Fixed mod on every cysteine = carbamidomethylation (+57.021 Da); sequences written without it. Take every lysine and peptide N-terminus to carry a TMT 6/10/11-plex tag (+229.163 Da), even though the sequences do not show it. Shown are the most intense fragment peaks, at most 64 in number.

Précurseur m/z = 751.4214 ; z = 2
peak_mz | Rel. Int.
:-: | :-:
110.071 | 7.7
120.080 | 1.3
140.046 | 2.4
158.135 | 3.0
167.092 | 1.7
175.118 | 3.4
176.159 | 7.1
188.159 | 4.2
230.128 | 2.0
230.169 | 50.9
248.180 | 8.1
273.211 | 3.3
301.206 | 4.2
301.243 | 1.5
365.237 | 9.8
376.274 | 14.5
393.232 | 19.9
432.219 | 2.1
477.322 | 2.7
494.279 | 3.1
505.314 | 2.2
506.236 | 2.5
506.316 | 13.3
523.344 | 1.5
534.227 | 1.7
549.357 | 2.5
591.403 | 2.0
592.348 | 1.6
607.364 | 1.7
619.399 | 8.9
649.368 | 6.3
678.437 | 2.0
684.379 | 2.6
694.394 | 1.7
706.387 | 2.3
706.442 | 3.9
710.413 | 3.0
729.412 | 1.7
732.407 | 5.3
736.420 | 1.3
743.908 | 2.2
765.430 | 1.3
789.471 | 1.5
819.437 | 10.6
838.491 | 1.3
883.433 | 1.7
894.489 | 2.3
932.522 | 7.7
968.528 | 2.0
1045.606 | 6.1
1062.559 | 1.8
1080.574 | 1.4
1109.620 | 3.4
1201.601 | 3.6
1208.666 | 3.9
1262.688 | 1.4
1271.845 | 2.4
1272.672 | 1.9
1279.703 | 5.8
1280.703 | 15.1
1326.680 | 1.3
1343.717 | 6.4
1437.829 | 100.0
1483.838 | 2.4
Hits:
1. YLLSM(+15.99)GSEK | secure, 99%
PTMs: oxidation on M5
Formula: C61[13C]8H114N12[15N]2O20S
Calculated monoisotopic mass: 1500.8264 Da
Error: +1.3 ppm
Intensity explained: 40%
Assigned peaks: 376.274 = y1; 505.314 = y2; 592.348 = y3; 649.368 = y4; 883.433 = y6; 393.232 = b1; 506.316 = b2; 619.399 = b3; 732.407 = y5-CH4SO; 819.437 = y6-CH4SO; 932.522 = y7-CH4SO; 1045.606 = y8-CH4SO; 789.471 = b5-CH4SO; 1062.559 = b8-CH4SO; 365.237 = a1; 591.403 = a3; 230.169 = whole tag

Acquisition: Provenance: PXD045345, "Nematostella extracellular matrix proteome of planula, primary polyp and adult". The biological source of the sample is Nematostella vectensis. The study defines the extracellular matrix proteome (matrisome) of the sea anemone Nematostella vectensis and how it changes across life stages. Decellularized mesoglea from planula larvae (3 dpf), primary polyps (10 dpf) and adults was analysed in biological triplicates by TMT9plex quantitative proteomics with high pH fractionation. The proteins had been digested by trypsin. The instrument used was Q Exactive.